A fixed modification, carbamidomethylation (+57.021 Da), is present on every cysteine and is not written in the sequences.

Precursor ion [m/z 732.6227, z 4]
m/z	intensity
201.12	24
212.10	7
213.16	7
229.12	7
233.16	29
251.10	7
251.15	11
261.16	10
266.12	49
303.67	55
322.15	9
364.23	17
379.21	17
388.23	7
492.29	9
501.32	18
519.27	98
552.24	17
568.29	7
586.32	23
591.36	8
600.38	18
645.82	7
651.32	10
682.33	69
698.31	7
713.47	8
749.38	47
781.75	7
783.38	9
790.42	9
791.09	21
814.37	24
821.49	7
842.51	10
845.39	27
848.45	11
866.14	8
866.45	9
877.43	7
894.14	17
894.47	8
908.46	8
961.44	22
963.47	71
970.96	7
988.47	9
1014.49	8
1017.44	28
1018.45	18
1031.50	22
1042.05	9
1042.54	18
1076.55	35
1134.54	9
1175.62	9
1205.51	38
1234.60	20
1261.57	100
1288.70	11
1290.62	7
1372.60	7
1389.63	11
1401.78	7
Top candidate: KLQTDYVDLVLIHQPFGDYYGTWR
Match confidence: 99%
Close rivals: none in contention
Precursor error: -1.3 ppm; Bonds covered: 14 of 23; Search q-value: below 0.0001; From protein: Aldo/keto reductase (IGS65_004615, A0AAX1K4W7); Species: Streptococcus mutans; Precursor neutral mass: 2926.462 Da
Matched peaks: {"519.27": "y4", "682.33": "y5 +Y", "845.39": "y6 +Y", "1017.44": "y8 +GD", "1261.57": "y10 +PF", "1389.63": "y11 +Q", "586.32": "b5", "749.38": "b6 +Y", "848.45": "b7 +V", "963.47": "b8 +D", "1076.55": "b9 +L", "1175.62": "b10 +V", "1288.70": "b11 +L", "1401.78": "b12 +I", "1042.05": "b18++", "1372.60": "y11-NH3", "1031.50": "y17-H2O++", "201.12": "int. DL-CO", "213.16": "int. LV", "229.12": "int. DL", "251.15": "int. IH", "266.12": "int. HQ", "364.23": "int. LIH", "379.21": "int. IHQ", "492.29": "int. LIHQ"}
Likely interfering peptide: QTAGLPNVSANDWELVLVNR (3+, m/z 732.72): y3 388.23, y5 600.38, y6 713.47, y7 842.51

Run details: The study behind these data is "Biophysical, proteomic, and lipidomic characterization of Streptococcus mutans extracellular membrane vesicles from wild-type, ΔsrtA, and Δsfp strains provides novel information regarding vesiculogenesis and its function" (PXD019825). The sample was prepared from Streptococcus mutans serotype C. Sample conditions: material: cytoplasmic membrane; medium: Terleckyj defined medium; genotype: wild type. For digestion, trypsin was used. Data were collected on Q Exactive HF.